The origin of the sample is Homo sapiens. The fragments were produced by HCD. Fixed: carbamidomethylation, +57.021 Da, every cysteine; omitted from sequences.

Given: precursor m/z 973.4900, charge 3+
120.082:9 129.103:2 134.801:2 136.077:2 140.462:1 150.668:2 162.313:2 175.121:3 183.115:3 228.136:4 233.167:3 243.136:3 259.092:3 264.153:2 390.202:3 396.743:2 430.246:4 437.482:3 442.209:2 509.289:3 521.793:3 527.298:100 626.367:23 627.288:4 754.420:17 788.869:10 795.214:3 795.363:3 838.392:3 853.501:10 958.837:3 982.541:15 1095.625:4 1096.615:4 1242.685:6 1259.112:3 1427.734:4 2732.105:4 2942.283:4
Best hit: GTPWGQWYQ[Deamidated]TLEEVFIEVQVPPGTR [fair]; or GTPWGQWYQTLEEVFIEVQVPPGTR isolated at M+1 [speculative]
Deamidation and a 13C precursor both add about 1 Da.
Organism: Homo sapiens | Measured neutral mass: 2917.448 Da
Labelled peaks, assuming the first: 175.121 -> y1 +R | 430.246 -> y4 +PGT | 527.298 -> y5 +P | 264.153 -> y5^2+ | 626.367 -> y6 +V | 754.420 -> y7 +Q | 853.501 -> y8 +V | 982.541 -> y9 +E | 1095.625 -> y10 +I | 1242.685 -> y11 +F | 442.209 -> b4 | 627.288 -> b6 +GQ | 509.289 -> y5-H2O | 795.363 -> b7-H2O | 228.136 -> a3 | 243.136 -> int LE | 259.092 -> int EE | 120.082 -> immonium F | 136.077 -> immonium Y